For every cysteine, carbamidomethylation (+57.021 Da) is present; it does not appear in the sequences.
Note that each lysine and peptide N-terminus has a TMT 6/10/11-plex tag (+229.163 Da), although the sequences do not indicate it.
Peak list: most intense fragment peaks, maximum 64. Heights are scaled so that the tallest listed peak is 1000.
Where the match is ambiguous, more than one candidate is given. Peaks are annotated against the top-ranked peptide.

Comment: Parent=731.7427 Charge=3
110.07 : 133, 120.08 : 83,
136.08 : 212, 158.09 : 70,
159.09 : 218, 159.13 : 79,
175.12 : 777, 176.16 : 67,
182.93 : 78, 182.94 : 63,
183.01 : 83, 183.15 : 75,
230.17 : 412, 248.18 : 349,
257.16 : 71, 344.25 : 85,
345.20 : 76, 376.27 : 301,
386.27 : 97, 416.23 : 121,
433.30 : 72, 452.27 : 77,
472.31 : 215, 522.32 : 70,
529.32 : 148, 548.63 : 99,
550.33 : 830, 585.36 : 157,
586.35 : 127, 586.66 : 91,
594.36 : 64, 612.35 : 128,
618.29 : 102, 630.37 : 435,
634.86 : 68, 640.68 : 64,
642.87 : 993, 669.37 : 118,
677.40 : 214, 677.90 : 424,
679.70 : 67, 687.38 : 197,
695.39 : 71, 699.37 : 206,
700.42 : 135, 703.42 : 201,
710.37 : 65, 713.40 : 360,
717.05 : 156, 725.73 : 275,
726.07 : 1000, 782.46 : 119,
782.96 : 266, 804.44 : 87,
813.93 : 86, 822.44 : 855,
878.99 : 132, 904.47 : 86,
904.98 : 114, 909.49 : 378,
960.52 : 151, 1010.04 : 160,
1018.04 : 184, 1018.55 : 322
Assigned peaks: y1 +R = 175.12; y4 +LYV = 550.33; y7 +LMD = 909.49; y11^2 = 804.44; y13^2 +AE = 904.47; b1 +R = 386.27; b3 +AE = 586.35; b4^2 +K = 472.31; b6^2 +PE = 585.36; b7^2 +D = 642.87; b10^2 +LMD = 822.44; b11^2 +L = 878.99; b12^2 +Y = 960.52; y1-NH3 = 158.09; y2-NH3 = 257.16; b10-NH3^2 = 813.93; precursor-NH3^3 = 726.07; internal-EKPE = 713.40; imm. Y = 136.08; cleaved tag = 230.17; y13^2+i = 904.98
Assignment: RAEKPEDLMDLYVR (almost certain, 99%)
Modified residues: only the fixed ones | Calculated mass: 2192.2029 Da | Intensity explained: 53% | Protein's organism: Oceanidesulfovibrio marinus

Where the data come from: This sample is of Oceanidesulfovibrio marinus origin. Enzymatic digestion was performed using trypsin. Peptides were fragmented with HCD and the spectra were recorded on Q Exactive Plus.